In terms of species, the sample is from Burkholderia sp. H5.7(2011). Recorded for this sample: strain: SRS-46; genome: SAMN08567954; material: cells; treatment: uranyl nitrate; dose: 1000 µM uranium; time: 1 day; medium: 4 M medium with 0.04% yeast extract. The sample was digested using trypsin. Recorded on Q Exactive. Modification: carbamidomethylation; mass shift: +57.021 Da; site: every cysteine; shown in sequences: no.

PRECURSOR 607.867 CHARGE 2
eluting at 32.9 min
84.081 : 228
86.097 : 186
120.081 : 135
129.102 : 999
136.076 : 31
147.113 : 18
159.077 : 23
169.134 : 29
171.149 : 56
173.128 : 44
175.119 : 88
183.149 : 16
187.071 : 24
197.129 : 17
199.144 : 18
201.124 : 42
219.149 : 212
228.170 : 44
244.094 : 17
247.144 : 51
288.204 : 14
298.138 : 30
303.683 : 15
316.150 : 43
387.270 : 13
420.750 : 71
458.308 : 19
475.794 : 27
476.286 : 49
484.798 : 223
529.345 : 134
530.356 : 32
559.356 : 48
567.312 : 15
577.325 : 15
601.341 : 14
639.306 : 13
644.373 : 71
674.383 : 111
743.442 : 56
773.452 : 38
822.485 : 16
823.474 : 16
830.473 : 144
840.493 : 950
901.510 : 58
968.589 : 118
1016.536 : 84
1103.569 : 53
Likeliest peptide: FVKPVDAALVR
ID confidence: firm, 99%
Alternative assignments: none
PTMs: none
Molecular formula: C57H95N15O14
Calculated monoisotopic mass: 1213.7183 Da
Intensity explained: 59%
Observed mass: 1213.719 Da
Order not shown by the fragments: F1-V2, L9-V10
Ions assigned:
84.081 : 228 immonium K-NH3
86.097 : 186 immonium L/I
120.081 : 135 immonium F
129.102 : 999 ?
136.076 : 31 ?
147.113 : 18 ?
159.077 : 23 internal-DA-CO
169.134 : 29 internal-PV-CO
171.149 : 56 ?
173.128 : 44 ?
175.119 : 88 y(1)
183.149 : 16 ?
187.071 : 24 internal-DA
197.129 : 17 internal-PV
199.144 : 18 ?
201.124 : 42 ?
219.149 : 212 a(2)
228.170 : 44 internal-VK
244.094 : 17 ?
247.144 : 51 b(2)
288.204 : 14 ?
298.138 : 30 ?
303.683 : 15 ?
316.150 : 43 ?
387.270 : 13 y(3)
420.750 : 71 y(8)++
458.308 : 19 y(4)
475.794 : 27 y(9)-H2O++
476.286 : 49 y(9)-NH3++
484.798 : 223 y(9)++
529.345 : 134 y(5)
530.356 : 32 ?
559.356 : 48 ?
567.312 : 15 internal-PVDAAL
577.325 : 15 ?
601.341 : 14 ?
639.306 : 13 ?
644.373 : 71 y(6)
674.383 : 111 ?
743.442 : 56 y(7)
773.452 : 38 ?
822.485 : 16 y(8)-H2O
823.474 : 16 y(8)-NH3
830.473 : 144 ?
840.493 : 950 y(8)
901.510 : 58 ?
968.589 : 118 y(9)
1016.536 : 84 ?
1103.569 : 53 ?
Probably co-isolated: LSDAGVDTAVIR [z=2] - b(2) 201.124, y(2) 288.204, b(3) 316.150, y(5) 559.356, y(6) 674.383, y(7) 773.452, y(8) 830.473, y(9) 901.510, y(10) 1016.536, y(11) 1103.569